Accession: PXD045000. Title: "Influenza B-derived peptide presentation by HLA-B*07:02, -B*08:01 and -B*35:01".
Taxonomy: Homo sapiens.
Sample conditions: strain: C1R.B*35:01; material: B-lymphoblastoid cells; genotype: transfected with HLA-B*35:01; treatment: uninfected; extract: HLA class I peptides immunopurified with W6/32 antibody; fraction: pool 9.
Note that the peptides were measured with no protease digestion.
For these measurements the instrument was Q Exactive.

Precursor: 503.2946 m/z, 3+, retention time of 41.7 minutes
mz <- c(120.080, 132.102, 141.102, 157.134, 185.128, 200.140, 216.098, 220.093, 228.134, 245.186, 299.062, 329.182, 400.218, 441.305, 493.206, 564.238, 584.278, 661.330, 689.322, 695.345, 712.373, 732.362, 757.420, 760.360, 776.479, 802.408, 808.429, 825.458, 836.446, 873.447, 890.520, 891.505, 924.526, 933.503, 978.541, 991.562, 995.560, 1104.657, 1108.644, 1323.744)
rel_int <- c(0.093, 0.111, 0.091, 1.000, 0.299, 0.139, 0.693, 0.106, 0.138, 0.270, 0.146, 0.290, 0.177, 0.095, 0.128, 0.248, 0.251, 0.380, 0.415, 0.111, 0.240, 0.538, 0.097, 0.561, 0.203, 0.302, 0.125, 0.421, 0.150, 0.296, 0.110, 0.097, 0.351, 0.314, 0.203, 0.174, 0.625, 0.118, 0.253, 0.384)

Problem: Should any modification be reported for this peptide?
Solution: None.

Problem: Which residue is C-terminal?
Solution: S, that is, serine.

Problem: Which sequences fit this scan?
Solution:
1. ALTNIAVLKHNLNS, 99%

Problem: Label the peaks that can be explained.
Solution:
- a2, 157.134
- TN internal, 216.098
- y9, 995.560
- y7, 825.458
- y12, 1323.744
- y8, 924.526
- b2, 185.128
- LTN internal, 329.182
- y10, 1108.644
- y5, 584.278
- y6, 712.373
- y9-17, 978.541
- b4, 400.218
- NI-28 internal, 200.140
- NI internal, 228.134
- y7-17, 808.429
- y6-17, 695.345
- y2, 220.093
Probably mixed in: APEEHPVLL, charge 2, m/z 502.78; its peaks: y1 132.102, y2 245.186, y4 441.305, b5 564.238, b7 760.360, y7 836.446, b8 873.447, y8 933.503